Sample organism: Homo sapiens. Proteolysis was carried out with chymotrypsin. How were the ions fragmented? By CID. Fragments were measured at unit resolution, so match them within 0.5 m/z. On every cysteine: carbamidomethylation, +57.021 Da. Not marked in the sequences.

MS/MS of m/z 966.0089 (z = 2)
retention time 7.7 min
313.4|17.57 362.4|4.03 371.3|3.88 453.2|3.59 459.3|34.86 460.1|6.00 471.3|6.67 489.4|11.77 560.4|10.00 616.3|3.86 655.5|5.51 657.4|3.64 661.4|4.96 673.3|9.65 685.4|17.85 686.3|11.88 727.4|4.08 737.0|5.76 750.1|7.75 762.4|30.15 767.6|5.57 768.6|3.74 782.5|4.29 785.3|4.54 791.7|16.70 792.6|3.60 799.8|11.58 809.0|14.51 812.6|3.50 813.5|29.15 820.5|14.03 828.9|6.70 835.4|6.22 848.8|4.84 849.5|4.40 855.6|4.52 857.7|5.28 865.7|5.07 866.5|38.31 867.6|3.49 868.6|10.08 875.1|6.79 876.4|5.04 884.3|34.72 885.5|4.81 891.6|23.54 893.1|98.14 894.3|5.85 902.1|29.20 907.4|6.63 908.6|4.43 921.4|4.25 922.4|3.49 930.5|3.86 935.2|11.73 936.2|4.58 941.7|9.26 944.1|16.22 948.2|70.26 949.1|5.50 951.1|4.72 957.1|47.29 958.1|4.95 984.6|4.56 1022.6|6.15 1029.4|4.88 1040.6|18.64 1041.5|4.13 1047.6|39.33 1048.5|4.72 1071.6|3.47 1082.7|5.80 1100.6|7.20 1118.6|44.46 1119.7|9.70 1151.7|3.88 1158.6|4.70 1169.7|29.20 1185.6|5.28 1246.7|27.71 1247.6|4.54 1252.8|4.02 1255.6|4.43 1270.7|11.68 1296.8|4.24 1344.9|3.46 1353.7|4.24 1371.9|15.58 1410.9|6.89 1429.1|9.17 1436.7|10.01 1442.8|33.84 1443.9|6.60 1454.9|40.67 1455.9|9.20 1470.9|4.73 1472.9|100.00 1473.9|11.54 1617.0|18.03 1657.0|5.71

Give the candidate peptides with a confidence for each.
#1 KADSSPVKAGVETTTPSKQ (prob. 0.99)

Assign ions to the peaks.
y3	362.4
y4	459.3
y4 M+1	460.1
b5-H2O	471.3
b5	489.4
y5	560.4
a7	657.4
y6	661.4
y13++	673.3
b7	685.4
y7	762.4
y16++	809.0
b8	813.5
y17++ or b9-H2O	866.5
y8	891.6
b18++ or y18-H2O++	893.1
y18++	902.1
p-H2O++	957.1
b11-H2O	1022.6
b11	1040.6
b11 M+1	1041.5
y10	1047.6
y10 M+1	1048.5
y11-H2O	1100.6
y11	1118.6
y11 M+1	1119.7
b12-H2O	1151.7
b12	1169.7
y12	1246.7
y12 M+1	1247.6
b13-H2O	1252.8
b13	1270.7
b14-H2O	1353.7
y14	1442.8
y14 M+1	1443.9
b15-H2O	1454.9
b15-H2O M+1	1455.9
b15	1472.9
b15 M+1	1473.9
y16	1617.0
b17	1657.0

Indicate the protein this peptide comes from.
Immunoglobulin lambda constant 2 (IGLC2, P0DOY2), residues 43 to 61 (not unique: other genes encoding it, 1).

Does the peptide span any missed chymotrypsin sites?
Missed cleavages: none.

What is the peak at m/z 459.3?
The ion y4 gives the peak at m/z 459.3; it corresponds to the last 4 residues (PSKQ), charge 1+.

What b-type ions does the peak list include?
b5, b7, b8, b11, b12, b13, b15 and b17.